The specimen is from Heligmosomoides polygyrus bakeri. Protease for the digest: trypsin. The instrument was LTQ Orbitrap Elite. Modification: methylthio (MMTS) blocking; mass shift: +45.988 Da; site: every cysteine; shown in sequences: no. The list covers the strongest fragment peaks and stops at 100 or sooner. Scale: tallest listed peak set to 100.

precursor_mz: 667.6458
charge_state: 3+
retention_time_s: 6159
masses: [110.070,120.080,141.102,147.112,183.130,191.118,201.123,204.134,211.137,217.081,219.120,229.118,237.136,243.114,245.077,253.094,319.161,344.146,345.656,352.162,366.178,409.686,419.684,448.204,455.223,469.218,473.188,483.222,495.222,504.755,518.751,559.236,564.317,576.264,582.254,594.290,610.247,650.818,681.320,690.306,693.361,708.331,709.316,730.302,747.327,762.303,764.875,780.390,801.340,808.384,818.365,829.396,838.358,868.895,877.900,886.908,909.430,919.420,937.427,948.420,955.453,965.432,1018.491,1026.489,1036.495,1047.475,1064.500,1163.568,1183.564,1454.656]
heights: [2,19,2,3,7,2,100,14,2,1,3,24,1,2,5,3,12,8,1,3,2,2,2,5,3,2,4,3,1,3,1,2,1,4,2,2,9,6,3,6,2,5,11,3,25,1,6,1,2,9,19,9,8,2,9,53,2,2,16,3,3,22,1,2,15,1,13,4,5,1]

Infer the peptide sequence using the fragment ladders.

Precursor m/z 667.6458, charge 3+, neutral mass 1999.916 Da.

y ladder, starting at 19.018 for water plus a proton, read from the C-terminus:
y1 147.112: +128.094 = K
y2 204.134: +57.022 = G
y3 319.161: +115.027 = perhaps D
y4 448.204: +129.043 = E
y5 576.264: +128.060 = Q
y6 690.306: +114.042 = N
y7 747.327: +57.021 = G
y8 818.365: +71.038 = A
y9 965.432: +147.067 = F
y10 1064.500: +99.068 = V
y11 1163.568: +99.068 = V
The gap from the last y ion to the whole peptide (MH+) is 837.35, which corresponds to an unassigned stretch

b series, reading in from the N-terminus, initial value a proton (1.007):
b2 229.118: +228.111 = a gap that could be D + L/I, or E + V, or M + P
b3 344.146: +115.028 = D
b4 473.188: +129.042 = E
b(n) 838.358: +365.170 = an unassigned stretch
b(n) 937.427: +99.069 = V
b(n) 1036.495: +99.068 = V
b(n) 1183.564: +147.069 = F

Combined: (228.111 Da)DE(365.170 Da)VVFAGNQE(115.027 Da)GK. These steps give only the mass of each gap.

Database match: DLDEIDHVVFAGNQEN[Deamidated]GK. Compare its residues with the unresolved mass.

228.111: DL, 228.111 by calculation
365.170: IDH, 365.170 by calculation
115.027: N[Deamidated], 115.027 by calculation
Peptide mass: 1999.912 Da (calculated).

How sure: 99%
Annotated peaks: {"a2": 201.12, "y16++": 886.91, "y7": 747.33, "b2": 229.12, "y9": 965.43, "y8": 818.37, "F immonium": 120.08, "b8": 937.43, "b9": 1036.50, "y2": 204.13, "y10": 1064.50, "y3": 319.16, "y15++": 829.40, "y16-H2O++": 877.90, "b7": 838.36, "b3": 344.15, "y12++": 650.82, "y14++": 764.88, "y6": 690.31, "y13++": 708.33, "y4": 448.20, "internal DE": 245.08, "b10": 1183.56, "y11": 1163.57, "y5": 576.26, "b4": 473.19, "y9++": 483.22, "internal DHV": 352.16, "y7-NH3": 730.30, "internal DH": 253.09, "y1": 147.11, "y8++": 409.69, "y5-NH3": 559.24, "H immonium": 110.07, "b7++": 419.68, "internal IDH": 366.18, "b8++": 469.22, "a8": 909.43, "y8-NH3": 801.34, "b8-H2O": 919.42, "internal EIDH": 495.22, "b9-H2O": 1018.49, "y10-NH3": 1047.48, "y6++": 345.66, "b9++": 518.75, "internal HV": 237.14, "internal DE-CO": 217.08}